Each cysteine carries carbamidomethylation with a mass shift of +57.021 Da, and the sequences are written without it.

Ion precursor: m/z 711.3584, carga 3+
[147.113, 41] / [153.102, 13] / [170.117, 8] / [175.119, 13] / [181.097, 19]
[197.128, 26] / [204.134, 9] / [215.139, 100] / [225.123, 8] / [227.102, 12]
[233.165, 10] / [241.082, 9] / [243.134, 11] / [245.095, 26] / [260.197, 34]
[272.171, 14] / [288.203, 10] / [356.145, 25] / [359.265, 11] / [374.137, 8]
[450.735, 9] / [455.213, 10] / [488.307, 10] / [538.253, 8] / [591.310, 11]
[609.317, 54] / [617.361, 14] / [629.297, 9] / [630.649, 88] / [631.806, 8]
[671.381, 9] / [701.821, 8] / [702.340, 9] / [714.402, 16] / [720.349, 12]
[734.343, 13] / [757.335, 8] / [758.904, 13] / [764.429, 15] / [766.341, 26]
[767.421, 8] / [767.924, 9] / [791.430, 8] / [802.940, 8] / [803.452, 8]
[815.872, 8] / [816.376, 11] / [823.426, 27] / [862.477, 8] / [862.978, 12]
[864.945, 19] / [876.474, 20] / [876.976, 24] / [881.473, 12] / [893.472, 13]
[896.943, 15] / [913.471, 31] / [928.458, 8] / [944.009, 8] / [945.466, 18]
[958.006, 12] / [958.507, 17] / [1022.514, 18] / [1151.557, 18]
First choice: EIPM(ox)EGDRLIM(ox)TPEEVIK
Confidence: secure
Theoretical neutral mass: 2131.0541 Da
Explained intensity: 45%
Cleavages seen: 9 of 17
Residues the ladder does not order: E1-I2, G6-T12, P13-E14
Assignments: y1 (147.113), a2 (215.139), b2-H2O (225.123), b2 (243.134), y2 (260.197), PEE internal (356.145), y3 (359.265), PM(ox)E internal (374.137), PEEV internal (455.213), y4 (488.307), y16^3+ (630.649), y6 (714.402), y13^2+ (758.904), y14-CH4SO^2+ (791.430), y14^2+ (823.426), y15-CH4SO^2+ (864.945), y15^2+ (896.943), y16-CH4SO^2+ (913.471), y16^2+ (945.466)

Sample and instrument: Sample from Aliivibrio salmonicida LFI1238. Sample conditions: strain: LFI1238; medium: minimal medium with 1% beta-chitin as sole carbon source; time: mid-exponential phase. The sample was digested using trypsin. The fragmentation method was HCD, and the measurements were made on Q Exactive.